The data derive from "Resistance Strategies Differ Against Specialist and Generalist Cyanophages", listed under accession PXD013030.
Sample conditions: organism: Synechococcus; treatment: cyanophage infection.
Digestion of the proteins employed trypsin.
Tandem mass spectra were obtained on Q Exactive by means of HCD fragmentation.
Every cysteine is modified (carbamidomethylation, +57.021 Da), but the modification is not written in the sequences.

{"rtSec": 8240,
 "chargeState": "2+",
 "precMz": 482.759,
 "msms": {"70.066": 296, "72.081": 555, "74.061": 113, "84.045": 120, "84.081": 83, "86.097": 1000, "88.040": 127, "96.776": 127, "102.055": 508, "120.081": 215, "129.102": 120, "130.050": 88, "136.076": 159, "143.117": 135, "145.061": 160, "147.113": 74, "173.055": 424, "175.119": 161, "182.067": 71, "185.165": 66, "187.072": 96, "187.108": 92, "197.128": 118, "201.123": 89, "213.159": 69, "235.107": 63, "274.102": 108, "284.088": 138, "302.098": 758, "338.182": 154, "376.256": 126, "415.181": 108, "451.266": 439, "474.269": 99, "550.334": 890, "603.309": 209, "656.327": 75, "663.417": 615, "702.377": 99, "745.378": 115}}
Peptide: DGELVLYR
Probability correct: 0.99
Modified residues: none | Monoisotopic mass: 963.5025 Da | Matched intensity: 73% | Bonds covered: 6 of 7 | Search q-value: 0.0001 | Residues the ladder does not order: D1-G2
Explained peaks:
m/z 175.119: y1
m/z 338.182: y2
m/z 451.266: y3
m/z 550.334: y4
m/z 663.417: y5
m/z 173.055: b2
m/z 302.098: b3
m/z 415.181: b4
m/z 284.088: b3-18
m/z 88.040: a1
m/z 145.061: a2
m/z 274.102: a3
m/z 185.165: int LV-28
m/z 187.072: int GE
m/z 213.159: int LV
m/z 72.081: Imm-V
m/z 84.045: Imm-E-18
m/z 86.097: Imm-L/I
m/z 102.055: Imm-E
m/z 136.076: Imm-Y